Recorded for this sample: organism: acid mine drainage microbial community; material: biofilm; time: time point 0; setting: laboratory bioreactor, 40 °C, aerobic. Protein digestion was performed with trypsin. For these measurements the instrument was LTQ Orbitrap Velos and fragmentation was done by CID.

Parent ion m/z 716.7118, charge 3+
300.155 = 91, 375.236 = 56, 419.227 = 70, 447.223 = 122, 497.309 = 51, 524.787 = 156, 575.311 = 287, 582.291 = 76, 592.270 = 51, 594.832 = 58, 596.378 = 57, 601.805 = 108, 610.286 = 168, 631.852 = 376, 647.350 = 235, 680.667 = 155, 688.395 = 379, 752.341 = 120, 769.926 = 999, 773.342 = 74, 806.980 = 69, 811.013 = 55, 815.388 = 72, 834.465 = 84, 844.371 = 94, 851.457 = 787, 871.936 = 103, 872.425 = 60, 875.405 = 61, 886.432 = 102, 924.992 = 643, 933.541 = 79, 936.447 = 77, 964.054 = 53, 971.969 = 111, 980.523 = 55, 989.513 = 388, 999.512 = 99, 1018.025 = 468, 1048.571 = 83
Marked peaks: 300.155 [b3] | 419.227 [a4] | 447.223 [b4] | 524.787 [y9^2] | 575.311 [y10^2] | 582.291 [a5] | 592.270 [b5-H2O] | 610.286 [b5] | 631.852 [y11^2] | 688.395 [y12^2] | 769.926 [y13^2] | 773.342 [b6] | 851.457 [y14^2] | 886.432 [b7] | 924.992 [y15^2] | 989.513 [y16^2] | 999.512 [b8] | 1018.025 [y17^2] | 1048.571 [y9]
Potential peptides:
1. LGEFYYIITPSDVFLDKK (99%)
PTMs: none
Intensity explained: 75%
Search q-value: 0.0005
Residues whose order the peaks leave open: P10-K18